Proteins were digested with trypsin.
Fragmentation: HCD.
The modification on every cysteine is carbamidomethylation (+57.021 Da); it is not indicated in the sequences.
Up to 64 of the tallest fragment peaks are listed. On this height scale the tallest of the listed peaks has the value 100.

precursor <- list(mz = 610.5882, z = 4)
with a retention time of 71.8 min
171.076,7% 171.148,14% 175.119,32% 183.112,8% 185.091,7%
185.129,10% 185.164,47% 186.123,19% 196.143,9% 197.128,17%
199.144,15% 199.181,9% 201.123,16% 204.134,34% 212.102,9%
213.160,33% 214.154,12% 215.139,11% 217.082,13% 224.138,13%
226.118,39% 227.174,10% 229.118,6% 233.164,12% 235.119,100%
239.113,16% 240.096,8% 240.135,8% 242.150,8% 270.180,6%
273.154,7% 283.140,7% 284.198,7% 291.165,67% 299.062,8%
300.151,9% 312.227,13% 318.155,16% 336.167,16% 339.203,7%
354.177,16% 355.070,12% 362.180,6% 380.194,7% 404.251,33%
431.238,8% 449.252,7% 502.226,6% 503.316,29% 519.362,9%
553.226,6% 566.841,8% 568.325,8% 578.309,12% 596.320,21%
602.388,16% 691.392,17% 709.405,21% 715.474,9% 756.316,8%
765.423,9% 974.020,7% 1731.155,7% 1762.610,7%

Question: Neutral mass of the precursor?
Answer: From (m/z − 1.00728) × 4 we get 2438.324 Da.

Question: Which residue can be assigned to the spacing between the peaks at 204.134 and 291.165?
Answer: Observed 87.031, residue mass 87.032, matched to serine (S).

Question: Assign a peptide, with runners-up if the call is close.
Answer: PHTIFLPQQTDADFILVVLSGK, 99%

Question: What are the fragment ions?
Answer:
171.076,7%[n/a] 171.148,14%[internal-VV-CO] 175.119,32%[n/a] 183.112,8%[internal-LS-H2O] 185.091,7%[n/a]
185.129,10%[n/a] 185.164,47%[internal-LV-CO] 186.123,19%[y2-H2O] 196.143,9%[n/a] 197.128,17%[internal-TI-H2O]
199.144,15%[internal-VV] 199.181,9%[internal-IL-CO] 201.123,16%[internal-LS] 204.134,34%[y2] 212.102,9%[n/a]
213.160,33%[internal-LV] 214.154,12%[n/a] 215.139,11%[internal-TI] 217.082,13%[internal-TD] 224.138,13%[n/a]
226.118,39%[internal-PQ] 227.174,10%[internal-IL] 229.118,6%[n/a] 233.164,12%[n/a] 235.119,100%[b2]
239.113,16%[internal-HT] 240.096,8%[n/a] 240.135,8%[n/a] 242.150,8%[n/a] 270.180,6%[n/a]
273.154,7%[y3-H2O] 283.140,7%[n/a] 284.198,7%[n/a] 291.165,67%[y3] 299.062,8%[n/a]
300.151,9%[n/a] 312.227,13%[internal-LVV] 318.155,16%[b3-H2O] 336.167,16%[b3] 339.203,7%[internal-LPQ]
354.177,16%[internal-PQQ] 355.070,12%[n/a] 362.180,6%[n/a] 380.194,7%[n/a] 404.251,33%[y4]
431.238,8%[b4-H2O] 449.252,7%[b4] 502.226,6%[n/a] 503.316,29%[y5] 519.362,9%[n/a]
553.226,6%[n/a] 566.841,8%[n/a] 568.325,8%[a5] 578.309,12%[b5-H2O] 596.320,21%[b5]
602.388,16%[y6] 691.392,17%[b6-H2O] 709.405,21%[b6] 715.474,9%[y7] 756.316,8%[n/a]
765.423,9%[n/a] 974.020,7%[n/a] 1731.155,7%[n/a] 1762.610,7%[n/a]

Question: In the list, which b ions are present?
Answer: b2, b3, b4, b5 and b6.

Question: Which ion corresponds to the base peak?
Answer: m/z 235.119 is identified as b2, representing the first 2 residues (PH), charge 1+.